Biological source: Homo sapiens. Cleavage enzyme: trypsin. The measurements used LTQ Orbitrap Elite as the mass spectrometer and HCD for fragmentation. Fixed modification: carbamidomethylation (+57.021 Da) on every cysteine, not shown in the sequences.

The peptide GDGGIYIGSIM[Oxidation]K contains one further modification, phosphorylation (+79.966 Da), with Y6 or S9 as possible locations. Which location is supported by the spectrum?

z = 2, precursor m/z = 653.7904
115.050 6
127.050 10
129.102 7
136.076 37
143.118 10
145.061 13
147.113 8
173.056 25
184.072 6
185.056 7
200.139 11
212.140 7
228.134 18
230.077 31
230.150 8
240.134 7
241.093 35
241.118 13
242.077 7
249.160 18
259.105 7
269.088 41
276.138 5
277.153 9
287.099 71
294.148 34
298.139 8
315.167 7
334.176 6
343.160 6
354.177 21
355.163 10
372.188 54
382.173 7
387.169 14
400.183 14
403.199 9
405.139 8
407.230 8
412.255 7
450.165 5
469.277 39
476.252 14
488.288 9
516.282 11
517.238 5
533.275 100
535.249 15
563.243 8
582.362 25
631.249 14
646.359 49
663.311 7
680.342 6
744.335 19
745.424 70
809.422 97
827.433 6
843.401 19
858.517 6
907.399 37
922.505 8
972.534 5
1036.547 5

Judged by b6 at 563.243, y5 at 631.249 and y6 at 744.335, the fit is to S9 and not to Y6. The residue carrying it is S9: GDGGIYIGS[Phospho]IM[Oxidation]K.

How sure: 99%
Peaks accounted for: 115.050 internal-GG, 129.102 y1-18, 136.076 immonium Y, 145.061 a2, 147.113 y1, 173.056 b2, 228.134 internal-GGI, 230.077 b3, 230.150 y2-64, 249.160 internal-IY-28, 259.105 a4, 269.088 b4-18, 276.138 y2-18, 277.153 internal-IY, 287.099 b4, 294.148 y2, 334.176 internal-GIY, 343.160 internal-DGGI, 372.188 a5, 382.173 b5-18, 400.183 b5, 407.230 y3, 476.252 y4-98, 533.275 y5-98, 535.249 a6, 563.243 b6, 631.249 y5, 646.359 y6-98, 680.342 y6-64, 744.335 y6, 809.422 y7-98, 843.401 y7-64, 907.399 y7, 922.505 y8-98, 1036.547 y10-98